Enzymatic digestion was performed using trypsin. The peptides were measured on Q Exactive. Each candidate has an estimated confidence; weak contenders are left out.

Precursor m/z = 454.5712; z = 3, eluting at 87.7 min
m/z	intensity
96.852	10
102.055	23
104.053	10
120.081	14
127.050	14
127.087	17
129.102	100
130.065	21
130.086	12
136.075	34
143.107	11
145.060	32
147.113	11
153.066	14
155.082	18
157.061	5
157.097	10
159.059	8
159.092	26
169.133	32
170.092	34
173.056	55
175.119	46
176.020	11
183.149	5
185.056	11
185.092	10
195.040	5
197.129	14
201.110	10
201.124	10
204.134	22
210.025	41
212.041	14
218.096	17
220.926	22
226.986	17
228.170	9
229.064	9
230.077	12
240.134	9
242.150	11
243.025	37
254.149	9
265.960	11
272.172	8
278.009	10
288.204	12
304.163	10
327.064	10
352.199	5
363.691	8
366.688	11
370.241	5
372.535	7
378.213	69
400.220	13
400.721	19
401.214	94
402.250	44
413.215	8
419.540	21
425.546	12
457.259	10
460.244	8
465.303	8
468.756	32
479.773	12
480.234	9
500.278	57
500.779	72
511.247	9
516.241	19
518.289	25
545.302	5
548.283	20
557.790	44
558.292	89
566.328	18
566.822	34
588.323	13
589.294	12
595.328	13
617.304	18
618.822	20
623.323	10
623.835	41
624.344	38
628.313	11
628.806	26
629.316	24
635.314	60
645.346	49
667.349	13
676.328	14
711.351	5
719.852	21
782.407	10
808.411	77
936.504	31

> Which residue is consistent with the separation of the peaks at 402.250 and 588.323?
The peaks are 186.073 apart, matching tryptophan (W) with residue mass 186.079.

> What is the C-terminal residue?
R, that is, arginine.

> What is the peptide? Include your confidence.
DGGPVKYGWNIR
Match probability: 0.99

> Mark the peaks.
136.075 [immonium Y], 145.060 [a2], 159.092 [immonium W], 173.056 [b2], 175.119 [y1], 230.077 [b3], 254.149 [int. GPV], 288.204 [y2], 378.213 [y9+++], 402.250 [y3], 460.244 [y7-NH3++], 468.756 [y7++], 518.289 [y8++], 566.822 [y9++], 588.323 [y4], 595.328 [y10++], 623.835 [y11++], 645.346 [y5], 808.411 [y6], 936.504 [y7]